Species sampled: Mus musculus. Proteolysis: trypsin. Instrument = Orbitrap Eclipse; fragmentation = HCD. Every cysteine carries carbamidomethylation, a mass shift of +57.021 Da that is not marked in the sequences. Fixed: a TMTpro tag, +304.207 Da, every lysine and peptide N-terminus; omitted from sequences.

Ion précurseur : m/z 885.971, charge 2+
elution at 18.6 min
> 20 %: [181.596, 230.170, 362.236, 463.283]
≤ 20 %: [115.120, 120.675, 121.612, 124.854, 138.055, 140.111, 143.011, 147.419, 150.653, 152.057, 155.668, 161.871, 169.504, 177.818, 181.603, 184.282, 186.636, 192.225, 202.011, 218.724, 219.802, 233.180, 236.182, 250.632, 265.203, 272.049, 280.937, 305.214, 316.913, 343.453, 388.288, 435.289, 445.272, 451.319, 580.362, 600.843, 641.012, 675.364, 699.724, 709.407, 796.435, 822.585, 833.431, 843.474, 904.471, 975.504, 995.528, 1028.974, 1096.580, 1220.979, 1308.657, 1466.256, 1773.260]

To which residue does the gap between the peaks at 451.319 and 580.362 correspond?
Spacing 129.043 -> glutamate (E), residue mass 129.043.

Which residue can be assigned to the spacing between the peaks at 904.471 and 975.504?
The gap comes to 71.033. The residue that fits is alanine (A), residue mass 71.037.

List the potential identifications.
* GTPDTGAASEEK (0.99)

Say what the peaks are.
305.214 -> whole tag | 362.236 -> b1 | 435.289 -> a2 | 445.272 -> b2-18 | 451.319 -> y1 | 463.283 -> b2 | 580.362 -> y2 | 675.364 -> b4 | 709.407 -> y3 | 796.435 -> y4 | 833.431 -> b6 | 904.471 -> b7 | 975.504 -> b8 | 995.528 -> y7 | 1096.580 -> y8 | 1308.657 -> y10

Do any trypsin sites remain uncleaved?
The peptide contains none.

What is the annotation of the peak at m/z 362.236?
That peak, m/z 362.236, is b1: the first residue (G), charge 1+.

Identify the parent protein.
Eukaryotic translation initiation factor 5B (Eif5b, Q05D44), residues 286 to 297.